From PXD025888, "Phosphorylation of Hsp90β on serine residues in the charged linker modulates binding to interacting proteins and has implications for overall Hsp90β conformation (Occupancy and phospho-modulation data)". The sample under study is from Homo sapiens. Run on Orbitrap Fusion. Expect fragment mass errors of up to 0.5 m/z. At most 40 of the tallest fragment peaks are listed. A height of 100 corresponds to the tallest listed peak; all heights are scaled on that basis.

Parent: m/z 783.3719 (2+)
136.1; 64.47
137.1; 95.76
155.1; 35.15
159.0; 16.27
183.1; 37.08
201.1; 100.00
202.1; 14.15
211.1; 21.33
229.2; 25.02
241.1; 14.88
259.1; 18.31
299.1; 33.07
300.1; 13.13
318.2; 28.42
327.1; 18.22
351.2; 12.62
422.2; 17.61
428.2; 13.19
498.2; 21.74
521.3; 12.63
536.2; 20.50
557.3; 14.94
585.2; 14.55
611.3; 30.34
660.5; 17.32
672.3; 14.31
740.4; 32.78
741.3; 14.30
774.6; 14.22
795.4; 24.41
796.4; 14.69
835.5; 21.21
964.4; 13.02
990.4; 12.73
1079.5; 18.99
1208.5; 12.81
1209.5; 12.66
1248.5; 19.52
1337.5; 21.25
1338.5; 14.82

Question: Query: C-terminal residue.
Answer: The residue is lysine (K).

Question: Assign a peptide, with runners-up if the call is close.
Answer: EVEEDEYK[Label:13C(6)15N(2)]AFYK[Label:13C(6)15N(2)], probability 99%

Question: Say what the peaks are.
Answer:
- imm Y, 136.1
- y1-H2O, 137.1
- y1, 155.1
- a2, 201.1
- b2-H2O, 211.1
- b2, 229.2
- y2, 318.2
- y4, 536.2
- y10-H2O²⁺, 660.5
- y5, 672.3
- precursor-H2O²⁺, 774.6
- y6, 835.5
- y7, 964.4
- y8, 1079.5
- y9, 1208.5
- b10, 1248.5
- y10, 1337.5
- y10 iso1, 1338.5

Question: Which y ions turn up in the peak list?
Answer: y1, y2, y4, y5, y6, y7, y8, y9 and y10.

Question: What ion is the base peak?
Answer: The peak at m/z 201.1 belongs to a2, i.e. the first 2 residues (EV), charge 1+, minus CO.

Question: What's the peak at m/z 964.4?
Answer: The peak at m/z 964.4 is assigned to y7, which represents the last 7 residues (EYKAFYK), charge 1+.

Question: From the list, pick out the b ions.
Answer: b2 and b10.